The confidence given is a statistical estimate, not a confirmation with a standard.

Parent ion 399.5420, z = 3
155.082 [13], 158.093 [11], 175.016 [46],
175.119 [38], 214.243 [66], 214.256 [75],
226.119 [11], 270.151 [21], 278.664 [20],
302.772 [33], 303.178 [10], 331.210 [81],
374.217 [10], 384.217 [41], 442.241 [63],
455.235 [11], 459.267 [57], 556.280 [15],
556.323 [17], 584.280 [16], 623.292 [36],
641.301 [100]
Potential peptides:
1. GPRGSEGPQGVR, 99%
Modified residues: none
Elemental formula: C48H81N19O17
Theoretical neutral mass: 1195.6058 Da
Precursor error: -1.3 ppm
Share of listed intensity explained: 64%
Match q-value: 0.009
Protein: Collagen alpha-1(I) chain (COL1A1, P02452)
Position in protein: 359-370
Protein's organism: Homo sapiens
Peptide ends: one end was not made by the enzyme
Fragment matches:
b_7	641.301
y_3	331.210
y_4-NH3	442.241
y_4	459.267
y_1	175.119
b_7-H2O	623.292
y_5-NH3^2	270.151
y_5^2	278.664
y_5	556.323
b_6	584.280
a_6	556.280
b_2	155.082
y_1-NH3	158.093
int. PQ	226.119
b_5	455.235

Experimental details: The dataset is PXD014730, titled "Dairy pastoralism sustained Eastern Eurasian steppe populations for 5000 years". This sample is of Homo sapiens origin. The protein sample was treated with trypsin for digestion. The peptides were measured on Q Exactive.